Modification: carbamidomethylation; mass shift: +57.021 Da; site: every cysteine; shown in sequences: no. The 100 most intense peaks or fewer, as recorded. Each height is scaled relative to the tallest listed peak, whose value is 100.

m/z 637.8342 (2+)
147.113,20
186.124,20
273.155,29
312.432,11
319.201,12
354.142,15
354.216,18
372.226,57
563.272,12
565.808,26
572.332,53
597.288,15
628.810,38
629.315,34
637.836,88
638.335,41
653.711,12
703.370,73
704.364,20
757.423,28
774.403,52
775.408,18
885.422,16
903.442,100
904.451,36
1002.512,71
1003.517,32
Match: SGKVEAPTGETAK, 0.99
Mods: none | Formula: C53H91N15O21 | Protein: Dehydrogenase/reductase SDR family member 1 (RvY_01448-1, A0A1D1UGC3) | Position in protein: 221-233 | Protein's organism: Ramazzottius varieornatus
Annotated peaks: y(1) 147.11, y(3) 319.20, y(7) 703.37, y(8) 774.40, y(9) 903.44, y(10) 1002.51, y(11)²⁺ 565.81, b(3) 273.16, b(4) 372.23, y(9)-H2O 885.42, b(4)-H2O 354.22, parent²⁺ 637.84, internal GK 186.12, parent²⁺ iso1 638.34, y(8) iso1 775.41, y(9) iso1 904.45, y(10) iso1 1003.52

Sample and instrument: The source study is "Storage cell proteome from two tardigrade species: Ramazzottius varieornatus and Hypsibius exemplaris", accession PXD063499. Species in the dataset: Ramazzottius varieornatus and Hypsibius exemplaris. Experimental condition: material: storage cells; treatment: starved 48 h. The digest was prepared with trypsin. Tandem mass spectra were obtained on Orbitrap Exploris 480 by means of HCD fragmentation.